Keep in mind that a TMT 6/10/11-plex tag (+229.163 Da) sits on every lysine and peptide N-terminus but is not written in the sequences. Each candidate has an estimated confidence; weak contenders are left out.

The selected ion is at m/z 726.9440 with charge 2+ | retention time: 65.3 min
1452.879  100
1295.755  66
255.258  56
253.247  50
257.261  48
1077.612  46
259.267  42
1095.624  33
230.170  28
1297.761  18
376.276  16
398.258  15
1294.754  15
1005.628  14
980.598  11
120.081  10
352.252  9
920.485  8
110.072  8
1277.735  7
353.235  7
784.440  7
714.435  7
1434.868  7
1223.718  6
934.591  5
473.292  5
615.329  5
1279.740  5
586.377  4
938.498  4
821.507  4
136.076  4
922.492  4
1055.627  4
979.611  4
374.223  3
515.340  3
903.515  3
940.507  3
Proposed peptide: GSVLQILDK, carrying a sodium ion in place of a proton (+21.982 Da) at an undetermined site - 40% or something else - 60%
Observed mass: 1451.873 Da
Fragment annotation:
- 376.276: y1
- 980.598: y6
- 374.223: b2
- 473.292: b3
- 586.377: b4
- 714.435: b5
- 1077.612: b8
- 1452.879: parent
- 230.170: cleaved tag

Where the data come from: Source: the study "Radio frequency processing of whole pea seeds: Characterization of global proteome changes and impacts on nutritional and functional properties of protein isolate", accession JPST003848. The origin of the sample is Lathyrus oleraceus subsp. oleraceus. Recorded for this sample: material: seed protein isolate. Digestion protease: trypsin. Mass spectrometer: Q Exactive.